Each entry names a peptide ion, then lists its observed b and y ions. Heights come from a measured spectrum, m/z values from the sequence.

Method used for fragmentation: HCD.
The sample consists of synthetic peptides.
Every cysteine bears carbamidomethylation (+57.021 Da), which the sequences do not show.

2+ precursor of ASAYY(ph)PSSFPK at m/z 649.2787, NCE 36
147.113 6 y1
159.076 11 b2
230.114 5 b3
244.166 46 y2
331.679 2 y6^2
391.234 9 y3
393.177 2 b4
453.194 1 y7^2
478.266 8 y4
534.726 10 y8^2
565.298 7 y5
570.244 2 y9^2
662.351 100 y6
905.380 26 y7
1068.444 11 y8
1139.481 4 y9

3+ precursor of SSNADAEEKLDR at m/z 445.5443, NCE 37
175.071 35 b2
175.119 100 y1
266.166 7 y4^2
289.114 3 b3
290.146 37 y2
330.687 10 y5^2
395.209 6 y6^2
403.230 69 y3
430.727 45 y7^2
488.241 28 y8^2
523.759 20 y9^2
531.325 68 y4
580.781 4 y10^2
624.297 2 y11^2
660.367 83 y5
789.410 58 y6
860.447 65 y7
975.474 56 y8
1046.511 8 y9

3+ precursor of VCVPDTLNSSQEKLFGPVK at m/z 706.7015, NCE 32
147.113 5 y1
260.106 75 b2
343.234 4 y3
359.175 9 b3
400.255 15 y4
547.324 9 y5
660.408 4 y6
667.359 4 y12^2
723.901 3 y13^2
774.425 23 y14^2
788.503 4 y7
831.938 12 y15^2
880.465 100 y16^2
917.545 3 y8
929.999 19 y17^2
1132.636 9 y10
1219.668 18 y11
1333.711 26 y12

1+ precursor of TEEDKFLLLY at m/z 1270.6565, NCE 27
231.098 5 b2
360.140 4 b3
475.167 10 b4
603.262 20 b5
750.330 47 b6
796.497 4 y6
863.415 70 b7
911.524 3 y7
976.499 100 b8
1040.566 2 y8
1089.583 86 b9

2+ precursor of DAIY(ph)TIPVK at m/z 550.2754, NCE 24
147.113 6 y1
187.071 20 b2
246.181 1 y2
300.155 16 b3
343.234 39 y3
456.318 7 y4
457.243 100 y7^2
492.762 11 y8^2
543.185 5 b4
557.366 13 y5
644.233 4 b5
757.317 3 b6
800.395 86 y6
913.479 27 y7

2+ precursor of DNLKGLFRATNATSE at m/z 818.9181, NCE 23
148.060 5 y1
230.077 58 b2
235.092 17 y2
336.140 10 y3
343.161 35 b3
407.177 7 y4
471.256 10 b4
521.220 7 y5
528.278 9 b5
615.833 16 b11^2
622.268 5 y6
641.362 16 b6
647.841 41 y12^2
651.352 49 b12^2
701.875 100 b13^2
704.383 24 y13^2
745.392 67 b14^2
761.405 65 y14^2
788.430 9 b7
849.406 15 y8
944.531 8 b8
996.474 23 y9
1015.568 7 b9
1109.559 9 y10
1116.616 8 b10
1166.580 79 y11
1230.659 5 b11
1294.675 15 y12
1301.696 7 b12
1402.744 4 b13

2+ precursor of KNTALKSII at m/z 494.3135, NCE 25
132.102 24 y1
243.145 7 b2
245.186 14 y2
344.193 5 b3
372.224 10 b7^2
428.766 100 b8^2
460.313 14 y4
528.314 24 b5
573.397 14 y5
656.409 35 b6
743.441 13 b7
745.482 16 y7
856.525 21 b8
859.525 50 y8

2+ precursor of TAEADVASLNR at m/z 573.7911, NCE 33
173.092 82 b2
175.119 17 y1
289.162 4 y2
302.135 28 b3
373.172 6 b4
402.246 12 y3
488.199 11 b5
489.278 41 y4
560.315 100 y5
659.383 56 y6
774.410 76 y7
845.448 84 y8
974.490 74 y9
1045.527 6 y10

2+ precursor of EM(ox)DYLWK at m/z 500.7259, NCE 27
147.113 31 y1
277.085 5 b2
333.192 100 y2
392.112 2 b3
436.205 7 y6^2
446.276 53 y3
555.176 3 b4
609.340 19 y4
668.260 3 b5
724.366 62 y5
871.402 4 y6

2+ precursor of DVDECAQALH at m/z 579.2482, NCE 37
156.077 100 y1
215.103 38 b2
269.161 28 y2
330.130 17 b3
340.198 29 y3
350.166 4 y6^2
459.172 2 b4
468.257 10 y4
539.294 21 y5
699.324 14 y6
828.367 6 y7
943.394 16 y8

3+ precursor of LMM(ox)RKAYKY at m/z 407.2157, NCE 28
182.081 18 y1
245.132 4 b2
310.176 8 y2
338.685 1 b5^2
374.204 3 b6^2
414.740 2 y6^2
455.736 3 b7^2
473.239 5 y3
488.258 44 y7^2
519.783 18 b8^2
544.277 4 y4
553.778 100 y8^2
672.372 1 y5
747.400 1 b6
910.464 4 b7

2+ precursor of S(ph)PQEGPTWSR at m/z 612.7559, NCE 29
175.119 6 y1
262.151 8 y2
265.058 3 b2
393.117 9 b3
448.230 7 y3
480.730 2 y8^2
522.160 3 b4
529.257 30 y9^2
549.278 2 y4
646.331 15 y5
703.352 64 y6
832.395 100 y7
960.453 11 y8
1057.506 2 y9